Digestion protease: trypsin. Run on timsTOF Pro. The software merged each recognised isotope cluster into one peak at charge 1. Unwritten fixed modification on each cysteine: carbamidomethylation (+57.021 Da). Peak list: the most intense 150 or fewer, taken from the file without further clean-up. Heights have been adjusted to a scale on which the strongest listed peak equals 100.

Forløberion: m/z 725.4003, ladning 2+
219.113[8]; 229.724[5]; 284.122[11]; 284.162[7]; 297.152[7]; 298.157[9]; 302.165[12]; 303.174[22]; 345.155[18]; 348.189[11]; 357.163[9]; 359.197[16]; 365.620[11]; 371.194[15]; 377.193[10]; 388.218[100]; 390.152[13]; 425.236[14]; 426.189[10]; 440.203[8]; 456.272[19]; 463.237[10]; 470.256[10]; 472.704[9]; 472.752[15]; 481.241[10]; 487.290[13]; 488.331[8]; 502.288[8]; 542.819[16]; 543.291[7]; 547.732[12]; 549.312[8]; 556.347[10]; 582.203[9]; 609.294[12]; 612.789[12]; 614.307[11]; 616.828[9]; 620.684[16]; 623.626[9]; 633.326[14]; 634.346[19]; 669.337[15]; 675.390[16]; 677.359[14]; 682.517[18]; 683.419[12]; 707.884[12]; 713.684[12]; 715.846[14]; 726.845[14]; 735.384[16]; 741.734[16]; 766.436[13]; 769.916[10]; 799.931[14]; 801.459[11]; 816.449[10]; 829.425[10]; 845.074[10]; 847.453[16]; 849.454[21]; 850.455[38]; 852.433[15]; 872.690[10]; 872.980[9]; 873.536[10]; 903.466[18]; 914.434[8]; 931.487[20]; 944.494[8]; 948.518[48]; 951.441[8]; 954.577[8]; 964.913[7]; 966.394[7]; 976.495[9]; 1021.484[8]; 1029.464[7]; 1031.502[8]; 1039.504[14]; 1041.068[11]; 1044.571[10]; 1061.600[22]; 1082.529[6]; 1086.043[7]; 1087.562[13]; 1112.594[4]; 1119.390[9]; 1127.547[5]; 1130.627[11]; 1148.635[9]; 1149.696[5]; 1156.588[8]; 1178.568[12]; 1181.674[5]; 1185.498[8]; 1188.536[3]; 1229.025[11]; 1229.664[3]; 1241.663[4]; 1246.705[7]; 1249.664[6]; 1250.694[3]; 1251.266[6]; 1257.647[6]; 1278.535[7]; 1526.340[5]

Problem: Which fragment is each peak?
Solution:
b(3)-H2O+: 284.162
y(7)-H2O++: 359.197
b(4)-H2O+: 371.194
y(4)+: 388.218
y(5)-NH3+: 470.256
y(5)+: 487.290
b(5)+: 502.288
y(12)-NH3++: 616.828
b(8)+: 816.449
y(8)+: 849.454
y(9)-NH3+: 931.487
y(9)+: 948.518
b(10)-H2O+: 1044.571
y(10)+: 1061.600
y(11)-H2O+: 1130.627
y(11)+: 1148.635

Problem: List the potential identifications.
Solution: SITSLVNTFVPSGK (99%)

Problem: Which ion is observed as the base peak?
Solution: The ion observed at m/z 388.218 is y(4)+. It represents the last 4 residues (PSGK), charge 1+.

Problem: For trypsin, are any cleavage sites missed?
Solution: The peptide contains none.

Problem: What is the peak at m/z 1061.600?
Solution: The signal at m/z 1061.600 is annotated y(10)+: the last 10 residues (LVNTFVPSGK), charge 1+.

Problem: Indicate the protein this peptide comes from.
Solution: Acid ceramidase (Asah1, Q9WV54), residues 78 to 91.